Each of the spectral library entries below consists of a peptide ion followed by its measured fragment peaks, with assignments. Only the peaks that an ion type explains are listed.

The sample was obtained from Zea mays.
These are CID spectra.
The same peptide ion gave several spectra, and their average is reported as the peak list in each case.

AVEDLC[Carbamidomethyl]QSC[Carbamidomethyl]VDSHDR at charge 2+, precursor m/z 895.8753
1263.48: 27 <y10>
1103.46: 47 <y9>
975.38: 45 <y8>
888.35: 78 <y7>
887.35: 48 <prec-NH3++>
886.86: 32 <prec-H2O++>
816.35: 30 <b7>
811.31: 100 <y13++ iso1>
810.81: 88 <y13++>
746.29: 93 <y12++>
728.33: 71 <y6>
629.25: 56 <y5>
528.25: 53 <b5>
514.23: 81 <y4>
500.26: 52 <a5>
415.18: 30 <b4>
Confidence: 99%

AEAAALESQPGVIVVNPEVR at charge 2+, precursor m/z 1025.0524
1522.80: 17 <y14>
1237.62: 21 <b13>
1178.67: 96 <y11>
1124.54: 21 <b12>
1016.52: 40 <prec-NH3++>
925.54: 37 <y8>
871.41: 100 <b9>
853.39: 52 <b9-H2O>
812.45: 48 <y7>
743.35: 36 <b8>
725.34: 20 <b8-H2O>
713.39: 37 <y6>
656.31: 59 <b7>
628.32: 17 <a7>
614.32: 90 <y5>
527.28: 58 <b6>
500.27: 69 <y4>
499.28: 20 <a6>
414.19: 33 <b5>
Confidence: 99%

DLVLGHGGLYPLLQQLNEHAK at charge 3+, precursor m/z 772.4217
1348.75: 10 <b13>
1290.70: 11 <y11>
1235.66: 29 <b12>
1080.57: 37 <y9>
1025.53: 100 <b10>
997.53: 14 <a10>
994.53: 15 <y18++>
967.48: 81 <y8>
950.46: 32 <y8-NH3>
937.98: 18 <y17++>
909.48: 14 <y16++>
862.47: 63 <b9>
839.43: 66 <y7>
822.40: 24 <y7-NH3>
749.38: 15 <b8>
711.37: 56 <y6>
675.37: 15 <b13++ iso1>
674.88: 12 <b13++>
645.85: 47 <y11++>
637.34: 15 <y11-NH3++>
635.34: 16 <b6>
618.34: 16 <b12++>
598.28: 41 <y5>
561.79: 40 <b11++>
540.79: 19 <y9++>
513.27: 15 <b10++>
484.24: 19 <y4>
475.73: 15 <y8-NH3++>
452.28: 12 <internal PLLQ>
328.18: 15 <b3>
Confidence: 99%